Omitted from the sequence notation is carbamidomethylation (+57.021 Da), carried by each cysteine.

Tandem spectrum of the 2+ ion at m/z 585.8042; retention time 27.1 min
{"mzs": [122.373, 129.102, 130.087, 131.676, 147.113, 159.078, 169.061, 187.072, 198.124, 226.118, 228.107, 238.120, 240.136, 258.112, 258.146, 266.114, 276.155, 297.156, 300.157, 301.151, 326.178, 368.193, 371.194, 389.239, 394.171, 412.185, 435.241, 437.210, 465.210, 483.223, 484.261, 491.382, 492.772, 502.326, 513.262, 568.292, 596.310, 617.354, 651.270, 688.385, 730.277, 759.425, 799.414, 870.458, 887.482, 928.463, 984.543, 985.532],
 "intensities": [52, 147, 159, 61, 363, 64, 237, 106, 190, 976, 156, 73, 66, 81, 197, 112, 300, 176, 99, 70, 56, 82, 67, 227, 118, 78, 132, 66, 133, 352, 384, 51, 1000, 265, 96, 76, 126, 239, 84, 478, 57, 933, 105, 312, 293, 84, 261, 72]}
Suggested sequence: (fo)-ASPQAADLLEK (more likely than not); AS(fo)PQAADLLEK (less likely)
Too few site-determining ions to place the modification firmly.
Protein: Mitogen-activated protein kinase 13 (MAPK13, O15264)
Location: 277-287
Protein's organism: Homo sapiens
Identified fragments (first sequence):
m/z 129.102: y1-H2O+
m/z 130.087: y1-NH3+
m/z 147.113: y1+
m/z 159.078: a2+
m/z 169.061: b2-H2O+
m/z 187.072: b2+
m/z 198.124: internal PQ-CO
m/z 226.118: internal PQ
m/z 258.146: y2-H2O+
m/z 266.114: b3-H2O+
m/z 276.155: y2+
m/z 297.156: internal PQA
m/z 300.157: internal ADL
m/z 368.193: internal PQAA
m/z 371.194: internal AADL
m/z 389.239: y3+
m/z 394.171: b4-H2O+
m/z 412.185: b4+
m/z 435.241: y8-H2O++
m/z 465.210: b5-H2O+
m/z 483.223: b5+
m/z 484.261: y9-NH3++
m/z 492.772: y9++
m/z 502.326: y4+
m/z 617.354: y5+
m/z 651.270: b7-H2O+
m/z 688.385: y6+
m/z 759.425: y7+
m/z 870.458: y8-NH3+
m/z 887.482: y8+
m/z 984.543: y9+

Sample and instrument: The sample comes from Homo sapiens. Sample conditions: treatment: SAPK4 (MAPK13) kinase. The proteins underwent trypsin digestion. Setup: Orbitrap Exploris 480, HCD.